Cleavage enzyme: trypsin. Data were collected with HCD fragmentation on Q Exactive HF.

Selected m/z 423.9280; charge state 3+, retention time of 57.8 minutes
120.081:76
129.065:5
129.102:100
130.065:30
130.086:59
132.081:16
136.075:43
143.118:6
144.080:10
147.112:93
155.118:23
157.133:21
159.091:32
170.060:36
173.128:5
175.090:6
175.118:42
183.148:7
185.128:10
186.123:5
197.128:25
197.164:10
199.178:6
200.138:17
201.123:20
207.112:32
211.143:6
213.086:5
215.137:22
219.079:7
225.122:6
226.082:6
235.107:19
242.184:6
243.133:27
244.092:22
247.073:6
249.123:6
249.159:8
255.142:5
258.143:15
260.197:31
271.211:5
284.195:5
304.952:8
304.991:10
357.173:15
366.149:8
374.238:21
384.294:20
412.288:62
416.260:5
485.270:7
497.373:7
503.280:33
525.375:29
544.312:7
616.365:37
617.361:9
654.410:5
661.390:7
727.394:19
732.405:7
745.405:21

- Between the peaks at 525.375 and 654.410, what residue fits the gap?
  Here the gap is 129.035, a match for glutamate (E) with its residue mass of 129.043.

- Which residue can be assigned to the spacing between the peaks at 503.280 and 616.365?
  A difference of 113.085 is observed; it matches leucine or isoleucine (L/I), residue mass 113.084.

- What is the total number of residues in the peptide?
  The peptide has 11 residues.

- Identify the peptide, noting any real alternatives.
  KVLAIELENLK
Chance of being right: 99%
Other possibilities: n/a

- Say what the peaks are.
  147.112 = y1, 260.197 = y2, 374.238 = y3, 503.280 = y4, 616.365 = y5, 745.405 = y6, 412.288 = b4, 525.375 = b5, 654.410 = b6, 129.102 = y1-H2O, 130.086 = y1-NH3, 242.184 = y2-H2O, 485.270 = y4-H2O, 727.394 = y6-H2O, 211.143 = b2-NH3, 384.294 = a4, 284.195 = int. VLA, 357.173 = int. LEN

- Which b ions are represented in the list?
  b4, b5 and b6.

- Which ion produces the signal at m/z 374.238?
  The ion at m/z 374.238 is y3, corresponding to the last 3 residues (NLK), charge 1+.

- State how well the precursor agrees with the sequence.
  Expected m/z 423.9307; deviation -6.5 ppm.

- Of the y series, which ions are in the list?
  y1, y2, y3, y4, y5 and y6.